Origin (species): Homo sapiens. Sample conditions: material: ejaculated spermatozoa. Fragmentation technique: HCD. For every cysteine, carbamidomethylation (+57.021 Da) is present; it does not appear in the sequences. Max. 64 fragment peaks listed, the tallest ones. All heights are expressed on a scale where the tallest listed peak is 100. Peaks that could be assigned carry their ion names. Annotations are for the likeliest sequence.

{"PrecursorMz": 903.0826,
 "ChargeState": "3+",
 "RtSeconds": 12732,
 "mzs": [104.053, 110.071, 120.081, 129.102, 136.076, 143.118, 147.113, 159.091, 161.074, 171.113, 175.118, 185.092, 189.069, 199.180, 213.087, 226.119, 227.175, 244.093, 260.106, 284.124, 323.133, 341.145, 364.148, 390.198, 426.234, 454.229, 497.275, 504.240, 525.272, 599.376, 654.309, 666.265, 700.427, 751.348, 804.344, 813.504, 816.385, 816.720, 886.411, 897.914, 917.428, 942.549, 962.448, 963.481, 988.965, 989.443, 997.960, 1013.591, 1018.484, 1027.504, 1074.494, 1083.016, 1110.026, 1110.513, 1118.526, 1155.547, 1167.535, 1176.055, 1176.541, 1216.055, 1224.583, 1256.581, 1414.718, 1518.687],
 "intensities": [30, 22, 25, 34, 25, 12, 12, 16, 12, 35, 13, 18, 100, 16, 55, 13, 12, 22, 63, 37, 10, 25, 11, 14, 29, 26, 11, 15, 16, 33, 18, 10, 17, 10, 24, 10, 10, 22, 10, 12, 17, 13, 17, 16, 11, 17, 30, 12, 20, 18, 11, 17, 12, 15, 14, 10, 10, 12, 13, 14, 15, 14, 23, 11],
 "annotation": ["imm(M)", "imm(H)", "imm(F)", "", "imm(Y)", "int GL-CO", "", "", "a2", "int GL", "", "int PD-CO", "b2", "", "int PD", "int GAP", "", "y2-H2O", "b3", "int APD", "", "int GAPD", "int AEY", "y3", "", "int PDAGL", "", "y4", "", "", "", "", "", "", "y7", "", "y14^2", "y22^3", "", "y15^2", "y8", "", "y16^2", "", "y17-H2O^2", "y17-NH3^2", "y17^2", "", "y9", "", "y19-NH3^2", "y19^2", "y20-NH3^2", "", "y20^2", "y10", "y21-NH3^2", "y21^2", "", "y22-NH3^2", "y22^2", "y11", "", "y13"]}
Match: MGAPDAGLAEYLFDTHTLGNENKQN(deam) 0.95
Mods: deamidation on N25; Molecular formula: C116H175N31O42S; Calculated mass: 2706.2232 Da; Mass error: +1.0 ppm; Intensity explained: 69%; Bond coverage: 17 of 24; Source protein: Ferritin, mitochondrial (FTMT, Q8N4E7); Location: 218-242; Protein's organism: Homo sapiens; Measured neutral mass: 2706.226 Da